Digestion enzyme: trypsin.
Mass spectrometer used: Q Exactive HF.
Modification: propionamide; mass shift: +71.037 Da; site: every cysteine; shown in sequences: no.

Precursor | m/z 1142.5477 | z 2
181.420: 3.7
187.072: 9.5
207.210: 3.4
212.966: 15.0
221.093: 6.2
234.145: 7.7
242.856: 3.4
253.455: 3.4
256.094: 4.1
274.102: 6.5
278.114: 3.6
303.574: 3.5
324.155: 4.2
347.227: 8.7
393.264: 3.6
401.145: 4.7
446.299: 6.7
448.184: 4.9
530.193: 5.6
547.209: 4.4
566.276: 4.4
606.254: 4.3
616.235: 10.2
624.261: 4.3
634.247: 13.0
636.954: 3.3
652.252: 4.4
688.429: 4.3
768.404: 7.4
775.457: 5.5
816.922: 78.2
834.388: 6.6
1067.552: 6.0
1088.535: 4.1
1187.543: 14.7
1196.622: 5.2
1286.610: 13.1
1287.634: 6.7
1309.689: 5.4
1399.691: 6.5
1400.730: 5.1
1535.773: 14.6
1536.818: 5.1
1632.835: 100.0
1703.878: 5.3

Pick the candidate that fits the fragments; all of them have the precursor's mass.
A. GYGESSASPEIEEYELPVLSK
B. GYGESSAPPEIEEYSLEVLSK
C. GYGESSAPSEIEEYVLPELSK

Chosen: B (GYGESSAPPEIEEYSLEVLSK). Matched b and y ions per candidate: 9 for A, 16 for B and 10 for C.

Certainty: 99%
Peak labels: 187.072 is internal-GE | 221.093 is b2 | 234.145 is y2 | 256.094 is internal-GES-H2O | 274.102 is internal-GES | 278.114 is b3 | 324.155 is internal-PPE | 347.227 is y3 | 446.299 is y4 | 624.261 is a7 | 634.247 is b7-H2O | 652.252 is b7 | 688.429 is y6 | 768.404 is y13++ | 775.457 is y7 | 816.922 is y14++ | 1067.552 is y9 | 1196.622 is y10 | 1309.689 is y11 | 1535.773 is y13 | 1632.835 is y14 | 1703.878 is y15